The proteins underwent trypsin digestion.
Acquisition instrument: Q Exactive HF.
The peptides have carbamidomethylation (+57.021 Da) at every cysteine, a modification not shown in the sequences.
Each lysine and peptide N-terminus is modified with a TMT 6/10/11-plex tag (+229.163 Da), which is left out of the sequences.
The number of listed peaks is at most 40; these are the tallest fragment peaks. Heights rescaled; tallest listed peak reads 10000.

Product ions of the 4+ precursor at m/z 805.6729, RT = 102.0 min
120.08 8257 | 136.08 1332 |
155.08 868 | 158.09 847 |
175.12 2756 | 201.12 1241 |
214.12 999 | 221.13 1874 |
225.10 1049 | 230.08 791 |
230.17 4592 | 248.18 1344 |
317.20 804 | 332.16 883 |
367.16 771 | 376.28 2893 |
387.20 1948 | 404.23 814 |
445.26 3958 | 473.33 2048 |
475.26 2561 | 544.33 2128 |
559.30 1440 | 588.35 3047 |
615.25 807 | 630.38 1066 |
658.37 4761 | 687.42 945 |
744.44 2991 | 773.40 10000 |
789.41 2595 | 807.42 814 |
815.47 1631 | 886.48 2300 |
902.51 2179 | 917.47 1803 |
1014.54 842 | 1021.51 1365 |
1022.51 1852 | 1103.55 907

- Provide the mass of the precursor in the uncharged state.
  Mass (neutral) 3218.662 Da, computed as (m/z − 1.00728) × 4.

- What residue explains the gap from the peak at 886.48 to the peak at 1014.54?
  That is a gap of 128.06, so it matches glutamine (Q) (residue mass 128.06).

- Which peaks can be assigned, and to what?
  175.12 (y1), 404.23 (y3), 475.26 (y4), 588.35 (y5), 687.42 (y6), 744.44 (y7), 815.47 (y8), 902.51 (y9), 317.20 (b1), 445.26 (b2), 544.33 (b3), 658.37 (b4), 773.40 (b5), 886.48 (b6), 1014.54 (b7), 158.09 (y1-NH3), 387.20 (y3-NH3), 630.38 (a4), 201.12 (LS internal), 214.12 (VN internal), 225.10 (HS internal), 230.08 (ND internal), 120.08 (F immonium), 230.17 (whole tag)

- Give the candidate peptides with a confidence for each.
    SQVNDLQATFSGIHSFQDLSAGVLAQTR: very high

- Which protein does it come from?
  Perilipin-3 (Plin3, Q9DBG5), residues 368 to 395.

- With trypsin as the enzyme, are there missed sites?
  No, none.

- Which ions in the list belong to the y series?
  y1, y3, y4, y5, y6, y7, y8 and y9.